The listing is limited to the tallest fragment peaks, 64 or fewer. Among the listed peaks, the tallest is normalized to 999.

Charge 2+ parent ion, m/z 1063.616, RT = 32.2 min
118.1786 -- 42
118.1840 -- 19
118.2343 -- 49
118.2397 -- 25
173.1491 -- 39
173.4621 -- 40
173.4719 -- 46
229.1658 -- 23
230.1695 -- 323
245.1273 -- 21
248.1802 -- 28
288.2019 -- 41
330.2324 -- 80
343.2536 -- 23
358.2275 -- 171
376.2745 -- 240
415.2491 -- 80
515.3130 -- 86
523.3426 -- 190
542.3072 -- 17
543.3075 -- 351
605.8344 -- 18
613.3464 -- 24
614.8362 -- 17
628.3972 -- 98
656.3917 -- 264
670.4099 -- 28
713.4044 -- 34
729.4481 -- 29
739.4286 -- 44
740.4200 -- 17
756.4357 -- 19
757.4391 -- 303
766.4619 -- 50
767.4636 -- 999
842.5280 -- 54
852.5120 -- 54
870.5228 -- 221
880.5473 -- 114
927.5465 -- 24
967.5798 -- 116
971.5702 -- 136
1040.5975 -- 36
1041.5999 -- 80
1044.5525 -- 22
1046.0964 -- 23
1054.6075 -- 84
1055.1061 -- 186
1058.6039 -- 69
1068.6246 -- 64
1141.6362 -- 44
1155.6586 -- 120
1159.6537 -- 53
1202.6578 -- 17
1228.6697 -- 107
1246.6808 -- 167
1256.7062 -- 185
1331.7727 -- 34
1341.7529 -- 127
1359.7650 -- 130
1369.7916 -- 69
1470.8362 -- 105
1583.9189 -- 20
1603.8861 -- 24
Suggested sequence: [+229.1629]-QGQITITSTSLPFFK[+229.1629]
Estimated confidence: almost certain, 99%
Could also be: none in contention
Modified residues: a TMT 6/10/11-plex tag on the N-terminus and a TMT 6/10/11-plex tag on K15; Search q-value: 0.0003; Measured neutral mass: 2125.217 Da; Residues whose order the peaks leave open: none
Fragment ions: 376.2745 -> y1, 523.3426 -> y2, 670.4099 -> y3, 767.4636 -> y4, 880.5473 -> y5, 967.5798 -> y6, 1068.6246 -> y7, 1155.6586 -> y8, 1256.7062 -> y9, 1369.7916 -> y10, 1470.8362 -> y11, 1583.9189 -> y12, 358.2275 -> b1, 415.2491 -> b2, 543.3075 -> b3, 656.3917 -> b4, 757.4391 -> b5, 870.5228 -> b6, 971.5702 -> b7, 1058.6039 -> b8, 1159.6537 -> b9, 1246.6808 -> b10, 1359.7650 -> b11, 1603.8861 -> b13, 739.4286 -> b5-H2O, 852.5120 -> b6-H2O, 1040.5975 -> b8-H2O, 1141.6362 -> b9-H2O, 1228.6697 -> b10-H2O, 1341.7529 -> b11-H2O, 330.2324 -> a1, 515.3130 -> a3, 628.3972 -> a4, 729.4481 -> a5, 842.5280 -> a6, 1331.7727 -> a11, 1054.6075 -> p-H2O^2, 1055.1061 -> p-NH3^2, 245.1273 -> internal PF, 230.1695 -> cleaved tag

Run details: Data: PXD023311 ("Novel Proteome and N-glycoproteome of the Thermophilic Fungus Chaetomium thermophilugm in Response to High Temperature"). The biological source of the sample is Thermochaetoides thermophila. Sample details: strain: CGMCC 3.17990; material: mycelium; medium: CCM medium; time: 3 days growth; temperature: 30, 50 and 55 °C mixed in one TMT set; fraction: 12. Protease: trypsin. For these measurements the instrument was Q Exactive Plus and fragmentation was done by HCD.